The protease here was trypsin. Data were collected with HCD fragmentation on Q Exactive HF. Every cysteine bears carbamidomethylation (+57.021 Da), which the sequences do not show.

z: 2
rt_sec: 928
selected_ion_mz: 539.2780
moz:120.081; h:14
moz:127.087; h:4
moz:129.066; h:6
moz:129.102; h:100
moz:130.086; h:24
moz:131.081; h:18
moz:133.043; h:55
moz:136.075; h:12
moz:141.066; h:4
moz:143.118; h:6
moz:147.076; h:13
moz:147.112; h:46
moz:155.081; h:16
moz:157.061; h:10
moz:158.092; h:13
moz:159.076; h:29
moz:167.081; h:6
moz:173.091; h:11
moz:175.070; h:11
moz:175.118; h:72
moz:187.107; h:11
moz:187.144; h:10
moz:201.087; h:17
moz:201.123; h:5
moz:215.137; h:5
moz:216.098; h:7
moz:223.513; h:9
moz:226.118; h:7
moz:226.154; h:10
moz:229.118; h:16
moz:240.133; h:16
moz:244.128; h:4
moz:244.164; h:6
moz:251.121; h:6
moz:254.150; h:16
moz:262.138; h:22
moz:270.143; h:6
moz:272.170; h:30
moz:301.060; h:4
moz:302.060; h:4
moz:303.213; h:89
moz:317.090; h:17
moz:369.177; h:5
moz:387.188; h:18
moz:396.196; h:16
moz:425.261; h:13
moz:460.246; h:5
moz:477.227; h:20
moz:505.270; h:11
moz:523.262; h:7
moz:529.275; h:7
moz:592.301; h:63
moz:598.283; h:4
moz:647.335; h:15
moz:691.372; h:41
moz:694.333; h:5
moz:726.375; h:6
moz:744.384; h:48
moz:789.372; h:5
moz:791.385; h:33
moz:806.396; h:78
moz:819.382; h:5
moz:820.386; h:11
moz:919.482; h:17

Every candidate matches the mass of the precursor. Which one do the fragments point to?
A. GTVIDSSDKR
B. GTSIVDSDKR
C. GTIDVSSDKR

C: GTIDVSSDKR. Ion matches (b and y): 7 for A, 6 for B and 10 for C.

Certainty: 0.99
Peak annotations:
- y2, 303.213
- y7, 806.396
- y1, 175.118
- y5, 592.301
- y6, 691.372
- b2, 159.076
- a2, 131.081
- b4, 387.188
- y8, 919.482
- b3-18, 254.150
- internal ID, 229.118
- internal SS-28, 147.076
- y1-17, 158.092
- internal SS, 175.070
- y4, 505.270
- internal VS, 187.107
- internal SS-18, 157.061
- internal TI-28, 187.144
- a3, 244.164
- internal ID-28, 201.123
- internal TI, 215.137
- b4-18, 369.177
- y8^2, 460.246
- y7-17, 789.372
- b2-18, 141.066
- internal DK, 244.128